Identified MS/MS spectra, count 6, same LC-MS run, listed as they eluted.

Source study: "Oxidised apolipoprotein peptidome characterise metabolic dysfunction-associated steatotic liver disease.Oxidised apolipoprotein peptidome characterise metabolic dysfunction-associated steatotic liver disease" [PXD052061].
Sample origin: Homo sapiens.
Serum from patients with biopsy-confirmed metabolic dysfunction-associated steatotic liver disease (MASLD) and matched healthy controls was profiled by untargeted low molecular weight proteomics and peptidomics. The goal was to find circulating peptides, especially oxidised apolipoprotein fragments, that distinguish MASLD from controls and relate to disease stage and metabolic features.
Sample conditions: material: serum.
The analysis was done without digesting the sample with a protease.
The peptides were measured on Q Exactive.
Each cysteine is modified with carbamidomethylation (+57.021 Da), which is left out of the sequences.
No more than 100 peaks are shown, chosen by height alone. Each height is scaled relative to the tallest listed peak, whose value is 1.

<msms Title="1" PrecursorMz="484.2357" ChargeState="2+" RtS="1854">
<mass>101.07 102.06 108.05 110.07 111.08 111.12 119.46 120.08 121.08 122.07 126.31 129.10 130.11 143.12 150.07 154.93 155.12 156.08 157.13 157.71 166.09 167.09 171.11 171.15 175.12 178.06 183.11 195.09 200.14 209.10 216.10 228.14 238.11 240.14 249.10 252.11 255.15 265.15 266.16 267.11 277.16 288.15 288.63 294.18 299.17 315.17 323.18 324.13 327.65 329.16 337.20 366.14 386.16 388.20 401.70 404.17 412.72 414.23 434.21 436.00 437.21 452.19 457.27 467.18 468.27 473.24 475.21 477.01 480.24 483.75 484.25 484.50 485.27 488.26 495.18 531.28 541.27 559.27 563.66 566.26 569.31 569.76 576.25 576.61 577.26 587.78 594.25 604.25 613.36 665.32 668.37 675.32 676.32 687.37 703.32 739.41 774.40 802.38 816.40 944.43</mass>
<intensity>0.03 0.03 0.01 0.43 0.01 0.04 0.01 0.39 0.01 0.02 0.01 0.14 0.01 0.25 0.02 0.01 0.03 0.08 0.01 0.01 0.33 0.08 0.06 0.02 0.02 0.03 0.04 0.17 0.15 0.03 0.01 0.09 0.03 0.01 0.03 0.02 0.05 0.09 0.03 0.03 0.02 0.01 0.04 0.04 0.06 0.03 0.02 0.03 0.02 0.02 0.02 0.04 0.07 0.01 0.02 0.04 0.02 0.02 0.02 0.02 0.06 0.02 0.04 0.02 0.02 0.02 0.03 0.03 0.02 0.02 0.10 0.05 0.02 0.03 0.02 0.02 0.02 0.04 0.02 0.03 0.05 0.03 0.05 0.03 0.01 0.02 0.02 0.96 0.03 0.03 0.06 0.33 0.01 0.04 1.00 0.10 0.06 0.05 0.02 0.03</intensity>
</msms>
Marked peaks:
166.09 y1+ +F
265.15 y2+ +V
267.11 b2+ +HE
404.17 b3+ +H
475.21 b4+ +A
238.11 b4++
604.25 b5+ +E
703.32 b6+ +V
802.38 b7+ +V
401.70 b7++
249.10 b2-H2O+
386.16 b3-H2O+
576.25 a5+
675.32 a6+
774.40 a7+
209.10 HA internal
437.21 HAEV internal
102.06 Imm-E
110.07 Imm-H
120.08 Imm-F
111.08 Imm-H isotope
121.08 Imm-F isotope
577.26 a5+ isotope
676.32 a6+ isotope
Ranking:
1. HEHAEVVF - 0.90
Modifications: none | Molecular formula: C44H62N12O13 | Theoretical neutral mass: 966.4559 Da | Protein match: Transthyretin (TTR, P02766) | Protein positions: 108-115 | Organism: Homo sapiens

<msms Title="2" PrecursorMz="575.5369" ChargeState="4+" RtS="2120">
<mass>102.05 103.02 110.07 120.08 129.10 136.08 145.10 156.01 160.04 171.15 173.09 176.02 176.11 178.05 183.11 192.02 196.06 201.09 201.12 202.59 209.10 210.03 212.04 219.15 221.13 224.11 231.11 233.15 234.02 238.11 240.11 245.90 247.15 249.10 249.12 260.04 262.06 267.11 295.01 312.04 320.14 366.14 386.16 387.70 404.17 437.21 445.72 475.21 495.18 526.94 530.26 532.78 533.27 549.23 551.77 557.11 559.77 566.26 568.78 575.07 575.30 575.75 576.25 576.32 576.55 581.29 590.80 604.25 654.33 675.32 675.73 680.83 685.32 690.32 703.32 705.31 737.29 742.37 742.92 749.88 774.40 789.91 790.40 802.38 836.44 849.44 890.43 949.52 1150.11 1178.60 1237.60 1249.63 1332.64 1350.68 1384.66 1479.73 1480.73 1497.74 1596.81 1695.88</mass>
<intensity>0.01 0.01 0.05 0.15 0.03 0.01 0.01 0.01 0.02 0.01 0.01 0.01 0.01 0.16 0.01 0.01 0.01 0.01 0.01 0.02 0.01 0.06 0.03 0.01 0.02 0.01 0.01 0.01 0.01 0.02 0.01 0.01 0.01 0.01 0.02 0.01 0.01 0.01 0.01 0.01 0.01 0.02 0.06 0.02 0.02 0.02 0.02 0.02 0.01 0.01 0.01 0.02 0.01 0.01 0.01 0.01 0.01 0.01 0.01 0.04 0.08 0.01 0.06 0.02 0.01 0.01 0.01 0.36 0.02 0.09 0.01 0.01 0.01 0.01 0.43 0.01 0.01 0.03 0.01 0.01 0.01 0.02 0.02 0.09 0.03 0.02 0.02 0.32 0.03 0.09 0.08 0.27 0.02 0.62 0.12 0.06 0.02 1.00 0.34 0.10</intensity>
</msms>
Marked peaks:
233.15 y2+ +TI
949.52 y8+
532.78 y9++ +D
1178.60 y10+ +N
1249.63 y11+ +A
1350.68 y12+ +T
1497.74 y13+ +F
1596.81 y14+ +V
1695.88 y15+ +V
267.11 b2+ +HE
404.17 b3+ +H
202.59 b3++
475.21 b4+ +A
238.11 b4++
604.25 b5+ +E
703.32 b6+ +V
802.38 b7+ +V
581.29 y10-NH3++
1479.73 y13-H2O+
789.91 y14-H2O++
790.40 y14-NH3++
249.10 b2-H2O+
386.16 b3-H2O+
576.25 a5+
675.32 a6+
145.10 TA-CO internal
173.09 TA internal
201.09 AE internal
209.10 HA internal
219.15 VF-CO internal
221.13 FT-CO internal
231.11 FT-H2O internal
247.15 VF internal
249.12 FT internal
437.21 HAEV internal
102.05 Imm-E
110.07 Imm-H
120.08 Imm-F
136.08 Imm-Y
1480.73 y13-H2O+ isotope
Ranking:
1. HEHAEVVFTANDSGPRRYTI - 0.99
Modifications: none | Molecular formula: C100H151N31O32 | Theoretical neutral mass: 2298.1141 Da | Protein match: Transthyretin (TTR, P02766) | Protein positions: 108-127 | Organism: Homo sapiens

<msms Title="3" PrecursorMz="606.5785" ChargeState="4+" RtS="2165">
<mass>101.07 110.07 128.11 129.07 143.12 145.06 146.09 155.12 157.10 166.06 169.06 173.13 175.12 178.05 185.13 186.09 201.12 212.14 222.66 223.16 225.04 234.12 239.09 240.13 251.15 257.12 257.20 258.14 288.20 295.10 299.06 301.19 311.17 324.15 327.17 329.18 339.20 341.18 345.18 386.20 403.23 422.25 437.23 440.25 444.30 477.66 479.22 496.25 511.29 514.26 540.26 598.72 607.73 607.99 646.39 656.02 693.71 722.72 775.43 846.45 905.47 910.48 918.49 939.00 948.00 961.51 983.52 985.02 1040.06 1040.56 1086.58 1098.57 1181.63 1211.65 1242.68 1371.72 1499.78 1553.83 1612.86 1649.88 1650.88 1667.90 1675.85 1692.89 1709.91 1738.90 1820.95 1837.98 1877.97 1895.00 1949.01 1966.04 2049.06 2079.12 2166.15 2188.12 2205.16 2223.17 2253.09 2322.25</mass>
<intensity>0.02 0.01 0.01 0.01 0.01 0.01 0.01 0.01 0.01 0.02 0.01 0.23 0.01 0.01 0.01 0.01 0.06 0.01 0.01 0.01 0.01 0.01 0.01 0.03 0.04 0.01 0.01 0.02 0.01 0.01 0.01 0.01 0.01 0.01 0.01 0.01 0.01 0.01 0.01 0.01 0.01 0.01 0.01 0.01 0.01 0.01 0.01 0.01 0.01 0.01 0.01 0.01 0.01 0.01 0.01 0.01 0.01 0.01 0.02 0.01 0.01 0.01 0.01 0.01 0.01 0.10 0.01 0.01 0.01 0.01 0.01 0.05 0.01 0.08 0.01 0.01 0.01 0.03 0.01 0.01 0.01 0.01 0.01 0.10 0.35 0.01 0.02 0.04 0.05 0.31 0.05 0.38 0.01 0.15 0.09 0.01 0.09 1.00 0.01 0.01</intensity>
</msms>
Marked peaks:
175.12 y1+ +R
288.20 y2+ +L
444.30 y3+ +R
222.66 y3++
1086.58 y9+
1242.68 y10+ +R
1371.72 y11+ +E
1499.78 y12+ +Q
1612.86 y13+ +L
1709.91 y14+ +P
1837.98 y15+ +Q
1895.00 y16+ +G
948.00 y16++
1966.04 y17+ +A
983.52 y17++
656.02 y17+++
2079.12 y18+ +L
1040.06 y18++
693.71 y18+++
2166.15 y19+ +S
722.72 y19+++
2223.17 y20+ +G
2322.25 y21+ +V
201.12 b2+ +TV
258.14 b3+ +G
345.18 b4+ +S
1692.89 y14-NH3+
846.45 y14-H2O++
1820.95 y15-NH3+
910.48 y15-H2O++
1877.97 y16-NH3+
939.00 y16-H2O++
1949.01 y17-NH3+
2205.16 y20-H2O+
240.13 b3-H2O+
327.17 b4-H2O+
440.25 b5-H2O+
511.29 b6-H2O+
173.13 a2+
129.07 AG internal
145.06 GS internal
157.10 VG internal
185.13 LA internal
186.09 GQ internal
257.12 AGQ internal
329.18 GSLA internal
339.20 QPL internal
Ranking:
1. TVGSLAGQPLQERAQAWGERLR - 0.90
Modifications: none | Molecular formula: C104H171N35O32 | Theoretical neutral mass: 2422.2829 Da | Protein match: Apolipoprotein E (APOE, P02649) | Protein positions: 212-233 | Organism: Homo sapiens

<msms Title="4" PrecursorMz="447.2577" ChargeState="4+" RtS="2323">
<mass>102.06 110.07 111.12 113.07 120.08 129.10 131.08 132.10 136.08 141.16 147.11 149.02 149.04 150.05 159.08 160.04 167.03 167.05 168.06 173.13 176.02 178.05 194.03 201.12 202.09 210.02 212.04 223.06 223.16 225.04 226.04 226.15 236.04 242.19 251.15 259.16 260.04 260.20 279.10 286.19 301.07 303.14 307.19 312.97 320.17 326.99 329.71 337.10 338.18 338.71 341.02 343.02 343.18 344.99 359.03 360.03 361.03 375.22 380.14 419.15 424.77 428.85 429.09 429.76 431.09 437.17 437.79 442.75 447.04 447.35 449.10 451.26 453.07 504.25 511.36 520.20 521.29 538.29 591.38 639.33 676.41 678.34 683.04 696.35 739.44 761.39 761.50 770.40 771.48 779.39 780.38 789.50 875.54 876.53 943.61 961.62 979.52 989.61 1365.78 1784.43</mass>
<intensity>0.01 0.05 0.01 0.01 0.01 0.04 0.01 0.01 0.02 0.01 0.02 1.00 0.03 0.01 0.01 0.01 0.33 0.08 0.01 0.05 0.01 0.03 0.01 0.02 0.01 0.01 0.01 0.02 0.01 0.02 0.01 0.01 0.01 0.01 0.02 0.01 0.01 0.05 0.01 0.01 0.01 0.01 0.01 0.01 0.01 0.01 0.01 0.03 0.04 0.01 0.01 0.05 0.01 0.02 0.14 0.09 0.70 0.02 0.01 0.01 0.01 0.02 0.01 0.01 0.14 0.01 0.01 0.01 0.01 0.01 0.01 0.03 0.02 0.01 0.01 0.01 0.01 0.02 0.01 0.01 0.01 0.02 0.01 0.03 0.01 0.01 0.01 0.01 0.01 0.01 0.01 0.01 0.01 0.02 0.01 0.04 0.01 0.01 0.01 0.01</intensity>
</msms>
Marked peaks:
147.11 y1+ +K
260.20 y2+ +L
375.22 y3+ +D
538.29 y4+ +Y
639.33 y5+ +T
320.17 y5++
696.35 y6+ +G
201.12 b2+ +SL
338.18 b3+ +H
451.26 b4+ +L
676.41 b6+ +PK
338.71 b6++
789.50 b7+ +L
876.53 b8+ +S
989.61 b9+ +I
129.10 y1-H2O+
242.19 y2-H2O+
678.34 y6-H2O+
779.39 y7-H2O+
780.38 y7-NH3+
329.71 b6-H2O++
771.48 b7-H2O+
429.76 b8-H2O++
173.13 a2+
761.50 a7+
961.62 a9+
442.75 precursor-H2O++++
110.07 Imm-H
136.08 Imm-Y
Ranking:
1. SLHLPKLSITGTYDLK - 0.90
Modifications: none | Molecular formula: C82H136N20O24 | Theoretical neutral mass: 1785.0036 Da | Protein match: Alpha-1-antitrypsin (SERPINA1, P01009) | Protein positions: 309-324 | Organism: Homo sapiens

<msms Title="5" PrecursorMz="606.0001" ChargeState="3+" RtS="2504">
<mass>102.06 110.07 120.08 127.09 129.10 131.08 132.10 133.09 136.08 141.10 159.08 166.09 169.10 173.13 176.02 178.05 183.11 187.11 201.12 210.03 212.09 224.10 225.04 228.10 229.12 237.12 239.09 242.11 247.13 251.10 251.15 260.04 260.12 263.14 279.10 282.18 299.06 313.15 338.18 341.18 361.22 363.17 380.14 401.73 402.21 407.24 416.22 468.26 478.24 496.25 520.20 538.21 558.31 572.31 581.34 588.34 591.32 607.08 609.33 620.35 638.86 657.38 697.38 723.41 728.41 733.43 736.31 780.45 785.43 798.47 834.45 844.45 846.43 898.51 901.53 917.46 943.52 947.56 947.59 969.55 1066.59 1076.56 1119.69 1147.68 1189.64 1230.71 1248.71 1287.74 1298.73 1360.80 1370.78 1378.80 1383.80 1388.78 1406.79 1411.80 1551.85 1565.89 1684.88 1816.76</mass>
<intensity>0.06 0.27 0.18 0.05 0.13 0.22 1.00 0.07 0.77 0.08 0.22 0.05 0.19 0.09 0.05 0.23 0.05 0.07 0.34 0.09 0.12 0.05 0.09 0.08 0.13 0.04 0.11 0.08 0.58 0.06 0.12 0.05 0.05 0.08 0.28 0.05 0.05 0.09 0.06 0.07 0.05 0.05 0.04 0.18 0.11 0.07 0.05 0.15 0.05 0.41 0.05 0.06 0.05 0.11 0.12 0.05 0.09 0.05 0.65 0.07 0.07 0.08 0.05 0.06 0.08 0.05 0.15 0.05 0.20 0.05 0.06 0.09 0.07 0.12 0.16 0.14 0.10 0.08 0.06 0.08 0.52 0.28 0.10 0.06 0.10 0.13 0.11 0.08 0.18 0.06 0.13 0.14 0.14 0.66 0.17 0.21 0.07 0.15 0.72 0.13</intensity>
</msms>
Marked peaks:
132.10 y1+ +L
247.13 y2+ +D
159.08 b2+ +SA
496.25 b5+ +SLH
609.33 b6+ +L
947.56 b9+ +PKL
1147.68 b11+ +SI
1248.71 b12+ +T
1406.79 b14+ +GT
785.43 b15++ +Y
1684.88 b16+ +D
229.12 y2-H2O+
1189.64 y11-H2O+
228.10 b3-H2O+
341.18 b4-H2O+
478.24 b5-H2O+
591.32 b6-H2O+
1230.71 b12-H2O+
1287.74 b13-H2O+
1388.78 b14-H2O+
1551.85 b15-H2O+
131.08 a2+
468.26 a5+
581.34 a6+
1119.69 a11+
1378.80 a14+
173.13 SL-CO internal
183.11 SL-H2O internal
201.12 SL internal
242.11 TGT-H2O internal
251.10 YD-CO internal
251.15 LH internal
260.12 TGT internal
279.10 YD internal
338.18 SLH internal
380.14 TYD internal
110.07 Imm-H
136.08 Imm-Y
Ranking:
1. SASLHLPKLSITGTYDL - 0.99
Modifications: none | Molecular formula: C82H134N20O26 | Theoretical neutral mass: 1814.9778 Da | Protein match: Alpha-1-antitrypsin (SERPINA1, P01009) | Protein positions: 307-323 | Organism: Homo sapiens

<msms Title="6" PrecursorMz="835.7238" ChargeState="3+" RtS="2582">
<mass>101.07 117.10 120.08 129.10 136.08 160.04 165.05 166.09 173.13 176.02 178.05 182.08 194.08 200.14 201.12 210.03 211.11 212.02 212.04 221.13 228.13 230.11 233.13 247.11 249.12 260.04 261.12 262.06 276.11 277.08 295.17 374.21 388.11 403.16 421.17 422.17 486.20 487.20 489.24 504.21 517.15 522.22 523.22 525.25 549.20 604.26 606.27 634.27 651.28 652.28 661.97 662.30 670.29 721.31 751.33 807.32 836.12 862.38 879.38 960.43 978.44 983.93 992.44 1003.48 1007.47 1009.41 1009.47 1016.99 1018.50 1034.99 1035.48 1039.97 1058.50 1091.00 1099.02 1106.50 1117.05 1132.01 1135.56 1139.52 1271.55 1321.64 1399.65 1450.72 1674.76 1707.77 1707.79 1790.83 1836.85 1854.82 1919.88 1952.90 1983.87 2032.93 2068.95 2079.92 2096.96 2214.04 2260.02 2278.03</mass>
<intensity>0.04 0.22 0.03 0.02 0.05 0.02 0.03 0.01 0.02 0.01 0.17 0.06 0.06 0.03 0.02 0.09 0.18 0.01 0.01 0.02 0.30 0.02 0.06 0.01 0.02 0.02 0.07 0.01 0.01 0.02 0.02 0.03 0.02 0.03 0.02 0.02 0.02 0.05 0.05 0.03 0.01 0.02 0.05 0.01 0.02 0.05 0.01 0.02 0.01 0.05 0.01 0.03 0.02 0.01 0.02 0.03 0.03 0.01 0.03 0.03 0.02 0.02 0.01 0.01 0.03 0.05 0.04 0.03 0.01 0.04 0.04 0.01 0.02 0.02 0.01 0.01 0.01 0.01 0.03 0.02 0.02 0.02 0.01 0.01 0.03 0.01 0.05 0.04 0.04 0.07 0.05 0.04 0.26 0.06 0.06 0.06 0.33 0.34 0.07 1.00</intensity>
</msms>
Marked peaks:
182.08 y1+ +Y
295.17 y2+ +L
1271.55 y9+
1399.65 y10+ +K
1674.76 y12+ +FQ
1009.47 y15++ +LDD
1091.00 y16++ +Y
2278.03 y17+ +P
1139.52 y17++
228.13 b2+ +VQ
978.44 b8+
1106.50 b9+ +Q
2214.04 y17-CH4SO+
2260.02 y17-H2O+
211.11 b2-NH3+
960.43 b8-H2O+
200.14 a2+
374.21 PYL internal
489.24 PYLD internal
604.26 PYLDD internal
751.33 PYLDDF internal
101.07 Imm-Q
120.08 Imm-F
136.08 Imm-Y
Ranking:
1. VQPYLDDFQKKWQEEM(ox)ELY - 0.95
Modifications: oxidation on M16 | Molecular formula: C115H165N25O36S | Theoretical neutral mass: 2504.1570 Da | Protein match: Apolipoprotein A-I (APOA1, P02647) | Protein positions: 121-139 | Organism: Homo sapiens